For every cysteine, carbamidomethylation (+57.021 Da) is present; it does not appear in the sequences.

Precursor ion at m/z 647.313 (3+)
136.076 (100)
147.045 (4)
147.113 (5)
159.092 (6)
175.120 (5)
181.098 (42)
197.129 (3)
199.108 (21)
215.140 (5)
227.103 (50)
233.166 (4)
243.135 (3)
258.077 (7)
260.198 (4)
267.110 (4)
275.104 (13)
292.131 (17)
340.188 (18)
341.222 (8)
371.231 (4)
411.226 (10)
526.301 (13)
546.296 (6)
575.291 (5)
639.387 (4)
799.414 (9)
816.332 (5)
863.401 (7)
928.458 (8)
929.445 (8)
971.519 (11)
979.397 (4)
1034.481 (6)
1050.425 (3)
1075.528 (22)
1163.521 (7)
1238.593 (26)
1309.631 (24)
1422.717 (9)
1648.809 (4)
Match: YQPEIAYFECLHELK
ID confidence: 0.99
Elemental formula: C90H130N20O26S; Explained intensity: 73%; Bond coverage: 11 of 14; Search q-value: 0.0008; Organism: Streptomyces rimosus
What each peak is: y1 at 147.113, y2 at 260.198, y4 at 526.301, y5 at 639.387, y6 at 799.414, y7 at 928.458, y8 at 1075.528, y9 at 1238.593, y10 at 1309.631, y11 at 1422.717, y13 at 1648.809, b2 at 292.131, y3-H2O at 371.231, b2-NH3 at 275.104, int PE-CO at 199.108, int EI-CO at 215.140, int PE at 227.103, int EI at 243.135, int HE at 267.110, int PEI at 340.188, int PEIA at 411.226, imm(Y) at 136.076

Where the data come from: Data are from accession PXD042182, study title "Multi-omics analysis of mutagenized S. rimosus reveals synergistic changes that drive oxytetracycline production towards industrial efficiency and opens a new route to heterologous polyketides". organism=Streptomyces rimosus subsp. rimosus. Conditions of this sample: material: cells. Peptides were generated by digestion with trypsin. These spectra were measured on Q Exactive HF. These are deconvoluted peaks, so an ion of higher charge, the precursor included, can appear at its 1+ m/z.